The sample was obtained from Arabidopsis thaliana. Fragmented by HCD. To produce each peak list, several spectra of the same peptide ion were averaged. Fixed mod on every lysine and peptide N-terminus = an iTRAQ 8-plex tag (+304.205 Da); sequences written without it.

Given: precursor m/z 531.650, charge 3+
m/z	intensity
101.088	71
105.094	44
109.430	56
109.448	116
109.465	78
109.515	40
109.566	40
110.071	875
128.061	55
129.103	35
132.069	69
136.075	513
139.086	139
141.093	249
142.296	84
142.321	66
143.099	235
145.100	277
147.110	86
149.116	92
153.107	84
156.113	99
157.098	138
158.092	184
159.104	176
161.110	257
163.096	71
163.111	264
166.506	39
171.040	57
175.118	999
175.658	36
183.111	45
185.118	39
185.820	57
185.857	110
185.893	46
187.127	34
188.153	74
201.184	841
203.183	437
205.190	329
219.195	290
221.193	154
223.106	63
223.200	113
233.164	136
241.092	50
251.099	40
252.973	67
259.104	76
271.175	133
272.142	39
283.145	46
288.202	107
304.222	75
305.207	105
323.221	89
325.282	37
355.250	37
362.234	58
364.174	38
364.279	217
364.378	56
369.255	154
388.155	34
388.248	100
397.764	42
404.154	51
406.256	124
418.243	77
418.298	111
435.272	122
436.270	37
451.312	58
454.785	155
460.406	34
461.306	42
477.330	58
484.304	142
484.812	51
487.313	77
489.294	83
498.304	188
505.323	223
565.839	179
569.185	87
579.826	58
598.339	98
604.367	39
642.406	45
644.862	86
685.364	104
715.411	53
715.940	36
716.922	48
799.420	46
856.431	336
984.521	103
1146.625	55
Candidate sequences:
* KGNSYFLR - almost certain
Elemental formula: C59[13C]14H117N19[15N]2O18
Monoisotopic mass: 1591.9296 Da
Residues whose order the peaks leave open: none
Matched peaks:
- y1, 175.12
- Imm-Y, 136.08
- y7, 856.43
- b4^2, 498.30
- y1-NH3, 158.09
- b3^2, 454.79
- b1^2, 369.26
- y2-NH3, 271.18
- y3, 435.27
- y2, 288.20
- whole tag, 305.21
- y5, 685.36
- y4, 598.34
- b6-NH3^2, 644.86
- b4-H2O^2, 489.29
- y3-NH3, 418.24
- GNS internal, 259.10
- b5^2, 579.83
- GNS-H2O internal, 241.09
- y6, 799.42
- b2^2, 397.76
- y3 iso1, 436.27